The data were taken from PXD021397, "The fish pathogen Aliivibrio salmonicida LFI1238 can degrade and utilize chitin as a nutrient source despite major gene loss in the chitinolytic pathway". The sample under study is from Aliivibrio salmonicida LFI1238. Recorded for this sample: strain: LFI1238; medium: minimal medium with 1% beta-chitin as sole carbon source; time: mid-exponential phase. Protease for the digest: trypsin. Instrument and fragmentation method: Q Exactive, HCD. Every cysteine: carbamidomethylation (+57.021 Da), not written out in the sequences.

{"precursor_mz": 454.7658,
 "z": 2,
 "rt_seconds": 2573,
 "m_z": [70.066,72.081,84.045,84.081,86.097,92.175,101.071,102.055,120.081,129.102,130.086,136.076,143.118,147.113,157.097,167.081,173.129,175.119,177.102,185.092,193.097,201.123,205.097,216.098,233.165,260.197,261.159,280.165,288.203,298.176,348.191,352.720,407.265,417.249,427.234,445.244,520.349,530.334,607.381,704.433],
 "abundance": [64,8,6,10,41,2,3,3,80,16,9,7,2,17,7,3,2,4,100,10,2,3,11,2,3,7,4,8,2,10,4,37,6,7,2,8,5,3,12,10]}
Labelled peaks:
147.113	y1
260.197	y2
407.265	y3
520.349	y4
607.381	y5
704.433	y6
352.720	y6^2+
205.097	b2
129.102	y1-H2O
130.086	y1-NH3
417.249	y7-H2O^2+
177.102	a2
157.097	int. PS-CO
167.081	int. PS-H2O
173.129	int. SL-CO
185.092	int. PS
201.123	int. SL
233.165	int. LF-CO
261.159	int. LF
280.165	int. PSL-H2O
298.176	int. PSL
348.191	int. SLF
445.244	int. FPSL
70.066	imm(P)
84.081	imm(K-NH3)
86.097	imm(L/I)
120.081	imm(F)
Possible sequences:
1. GFPSLFLK (0.99)
Modifications: none
Formula: C46H69N9O10
Monoisotopic mass: 907.5167 Da
Matched intensity: 92%
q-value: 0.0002
Protein match: DSBA-like thioredoxin domain-containing protein (VSAL_II0075, B6EQ61)
Location: 172-179
Neutral mass: 907.517 Da
Stretches of unproven order: G1-F2